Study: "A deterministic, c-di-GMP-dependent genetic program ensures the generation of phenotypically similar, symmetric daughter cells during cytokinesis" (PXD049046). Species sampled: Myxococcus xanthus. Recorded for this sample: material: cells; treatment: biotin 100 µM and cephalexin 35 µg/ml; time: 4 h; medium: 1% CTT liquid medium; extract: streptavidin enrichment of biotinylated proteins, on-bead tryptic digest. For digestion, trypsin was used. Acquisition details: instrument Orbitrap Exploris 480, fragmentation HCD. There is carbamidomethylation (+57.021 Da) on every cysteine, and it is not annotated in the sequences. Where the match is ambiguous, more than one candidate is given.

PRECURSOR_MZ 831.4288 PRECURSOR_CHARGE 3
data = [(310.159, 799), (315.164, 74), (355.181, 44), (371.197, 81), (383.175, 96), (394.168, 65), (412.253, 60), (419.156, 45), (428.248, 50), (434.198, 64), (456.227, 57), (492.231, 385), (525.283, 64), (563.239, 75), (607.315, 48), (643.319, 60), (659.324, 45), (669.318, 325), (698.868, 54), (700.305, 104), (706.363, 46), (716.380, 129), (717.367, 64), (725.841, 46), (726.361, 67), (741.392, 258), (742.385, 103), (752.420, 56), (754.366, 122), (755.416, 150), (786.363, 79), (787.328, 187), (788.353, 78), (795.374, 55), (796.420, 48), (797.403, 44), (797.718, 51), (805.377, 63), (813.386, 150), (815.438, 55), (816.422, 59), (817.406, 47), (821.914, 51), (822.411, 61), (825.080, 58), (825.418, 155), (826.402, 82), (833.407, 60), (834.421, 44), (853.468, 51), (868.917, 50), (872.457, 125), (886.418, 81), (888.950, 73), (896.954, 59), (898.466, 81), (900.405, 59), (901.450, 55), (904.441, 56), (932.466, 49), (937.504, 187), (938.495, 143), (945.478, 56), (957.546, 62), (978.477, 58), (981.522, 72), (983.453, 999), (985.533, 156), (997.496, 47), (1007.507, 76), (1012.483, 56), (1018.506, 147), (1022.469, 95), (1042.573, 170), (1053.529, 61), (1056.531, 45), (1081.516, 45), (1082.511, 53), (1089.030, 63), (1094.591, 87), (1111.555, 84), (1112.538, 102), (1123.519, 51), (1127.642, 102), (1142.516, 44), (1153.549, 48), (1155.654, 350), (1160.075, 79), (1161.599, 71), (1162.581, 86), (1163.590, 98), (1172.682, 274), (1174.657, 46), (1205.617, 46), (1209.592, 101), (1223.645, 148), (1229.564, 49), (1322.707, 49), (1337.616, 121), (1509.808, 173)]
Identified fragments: y7++ = 394.168; y4 = 434.198; y9++ = 492.231; internal GIK[Biotin] = 525.283; y5 = 563.239; y10++ = 669.318; y6 = 700.305; b6 = 716.380; y12++ = 754.366; b12++ = 755.416; y7 = 787.328; b7 = 815.438; parent-H2O+++ = 825.418; b14++ = 853.468; b8 = 872.457; y8 = 886.418; y15++ = 888.950; a9 = 957.546; y9 = 983.453; b9 = 985.533; b10 = 1042.573; b11 = 1155.654; y10 = 1337.616; b12 = 1509.808
Match: IRFPSDVGLGIK[Biotin]PVSHEGSDR [90%]
Modifications: biotinylation on K12; Backbone bonds with an ion: 12 of 20; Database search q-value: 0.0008; Order not shown by the fragments: I1-D6, G18-R21